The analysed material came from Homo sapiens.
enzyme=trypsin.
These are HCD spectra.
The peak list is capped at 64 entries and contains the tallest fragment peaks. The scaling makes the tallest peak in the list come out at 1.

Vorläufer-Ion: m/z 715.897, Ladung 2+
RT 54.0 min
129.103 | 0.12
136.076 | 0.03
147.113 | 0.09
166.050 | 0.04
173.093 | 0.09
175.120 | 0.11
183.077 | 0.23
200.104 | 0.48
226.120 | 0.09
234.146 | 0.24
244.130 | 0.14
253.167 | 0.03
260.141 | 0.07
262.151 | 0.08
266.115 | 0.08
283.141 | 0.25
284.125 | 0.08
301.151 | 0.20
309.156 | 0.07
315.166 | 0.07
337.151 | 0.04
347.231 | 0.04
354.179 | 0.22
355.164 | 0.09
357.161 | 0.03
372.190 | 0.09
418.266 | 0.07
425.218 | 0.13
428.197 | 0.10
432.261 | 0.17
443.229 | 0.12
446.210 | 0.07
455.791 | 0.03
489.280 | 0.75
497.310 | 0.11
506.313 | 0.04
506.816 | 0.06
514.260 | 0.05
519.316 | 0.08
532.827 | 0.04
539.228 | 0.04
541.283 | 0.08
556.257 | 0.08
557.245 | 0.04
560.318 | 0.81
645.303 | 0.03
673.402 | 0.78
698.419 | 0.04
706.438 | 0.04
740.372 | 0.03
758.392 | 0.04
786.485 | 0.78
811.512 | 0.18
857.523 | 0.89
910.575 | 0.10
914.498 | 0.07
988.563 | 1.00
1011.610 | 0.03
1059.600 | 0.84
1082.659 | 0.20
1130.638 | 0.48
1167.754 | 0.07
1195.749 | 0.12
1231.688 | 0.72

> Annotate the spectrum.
[(175.120, "y_1 +R"), (262.151, "y_2 +S"), (432.261, "y_4 +GL"), (489.280, "y_5 +G"), (560.318, "y_6 +A"), (673.402, "y_7 +L"), (786.485, "y_8 +L"), (857.523, "y_9 +A"), (988.563, "y_10 +M"), (1059.600, "y_11 +A"), (1130.638, "y_12 +A"), (1231.688, "y_13 +T"), (200.104, "b_2 +AQ"), (301.151, "b_3 +T"), (372.190, "b_4 +A"), (443.229, "b_5 +A"), (645.303, "b_7 +MA"), (758.392, "b_8 +L"), (183.077, "b_2-NH3"), (283.141, "b_3-H2O"), (284.125, "b_3-NH3"), (354.179, "b_4-H2O"), (355.164, "b_4-NH3"), (425.218, "b_5-H2O"), (556.257, "b_6-H2O"), (557.245, "b_6-NH3"), (740.372, "b_8-H2O"), (173.093, "int TA"), (226.120, "int TAA-H2O"), (244.130, "int TAA"), (315.166, "int GGLS")]

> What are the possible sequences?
{"AQTAAMALLAGGLSR": 0.99}

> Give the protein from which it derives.
Lipolysis-stimulated lipoprotein receptor (LSR, Q86X29), residues 44 to 58.

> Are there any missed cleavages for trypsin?
No site was missed.

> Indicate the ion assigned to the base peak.
m/z 988.563: y_10, the last 10 residues (MALLAGGLSR), charge 1+.